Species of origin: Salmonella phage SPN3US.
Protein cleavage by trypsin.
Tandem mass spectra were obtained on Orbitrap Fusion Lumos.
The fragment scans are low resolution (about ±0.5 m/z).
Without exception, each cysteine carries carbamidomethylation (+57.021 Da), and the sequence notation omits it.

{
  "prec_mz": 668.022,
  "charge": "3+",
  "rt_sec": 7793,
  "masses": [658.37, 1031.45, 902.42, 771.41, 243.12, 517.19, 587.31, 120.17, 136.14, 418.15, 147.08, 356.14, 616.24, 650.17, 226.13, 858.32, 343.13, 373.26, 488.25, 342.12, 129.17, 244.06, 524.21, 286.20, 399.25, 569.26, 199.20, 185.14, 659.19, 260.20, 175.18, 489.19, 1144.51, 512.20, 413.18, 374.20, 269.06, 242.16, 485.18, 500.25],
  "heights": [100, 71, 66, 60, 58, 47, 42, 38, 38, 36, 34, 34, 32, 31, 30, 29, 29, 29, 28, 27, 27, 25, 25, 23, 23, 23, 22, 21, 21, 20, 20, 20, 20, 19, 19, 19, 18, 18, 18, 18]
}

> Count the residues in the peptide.
Peptide length = 18 residues.

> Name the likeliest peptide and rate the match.
SSNEVVNQLEMLAVDLLK [99%]

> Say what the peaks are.
658.37 y(6)
1031.45 y(9)
902.42 y(8)
771.41 y(7)
243.12 y(2)-17
517.19 b(5)
587.31 y(5)
418.15 b(4)
147.08 y(1)
616.24 b(6) or b(11)(2+)
858.32 b(8)
373.26 y(3)
488.25 y(4)
569.26 y(5)-18
659.19 y(6) M+1
260.20 y(2)
1144.51 y(10)
242.16 y(2)-18

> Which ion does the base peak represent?
m/z 658.37 is assigned as y(6), that is, the last 6 residues (AVDLLK), charge 1+.

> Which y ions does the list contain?
y1, y2, y3, y4, y5, y6, y7, y8, y9 and y10.

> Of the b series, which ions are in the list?
b4, b5 and b8.

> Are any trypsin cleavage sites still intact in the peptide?
Zero.